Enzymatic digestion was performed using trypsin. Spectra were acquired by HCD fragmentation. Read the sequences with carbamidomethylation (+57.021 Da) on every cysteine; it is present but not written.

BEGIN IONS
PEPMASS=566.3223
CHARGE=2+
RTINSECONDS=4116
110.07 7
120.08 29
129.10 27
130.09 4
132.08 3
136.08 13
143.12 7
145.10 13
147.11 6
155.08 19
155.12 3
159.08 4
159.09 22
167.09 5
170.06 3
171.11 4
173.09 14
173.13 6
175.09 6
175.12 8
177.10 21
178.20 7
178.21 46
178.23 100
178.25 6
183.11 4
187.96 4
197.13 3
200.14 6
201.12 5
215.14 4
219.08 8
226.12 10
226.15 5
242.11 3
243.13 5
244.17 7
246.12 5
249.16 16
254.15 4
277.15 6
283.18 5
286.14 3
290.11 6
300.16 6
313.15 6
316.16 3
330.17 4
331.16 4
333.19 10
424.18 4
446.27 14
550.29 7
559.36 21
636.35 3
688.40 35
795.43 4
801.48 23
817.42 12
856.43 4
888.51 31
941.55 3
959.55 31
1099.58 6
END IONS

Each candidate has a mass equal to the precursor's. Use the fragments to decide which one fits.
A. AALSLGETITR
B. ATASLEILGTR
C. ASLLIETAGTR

B
The number of matched b and y ions is 1 for A, 10 for B and 3 for C.

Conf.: 99%
Assigned peaks:
ion	m/z
y1	175.12
y3	333.19
y4	446.27
y5	559.36
y6	688.40
y7	801.48
y8	888.51
y9	959.55
b2	173.09
b4	331.16
y3-NH3	316.16
y9-H2O	941.55
b2-H2O	155.08
b3-H2O	226.12
b4-H2O	313.15
a2	145.10
internal SLE	330.17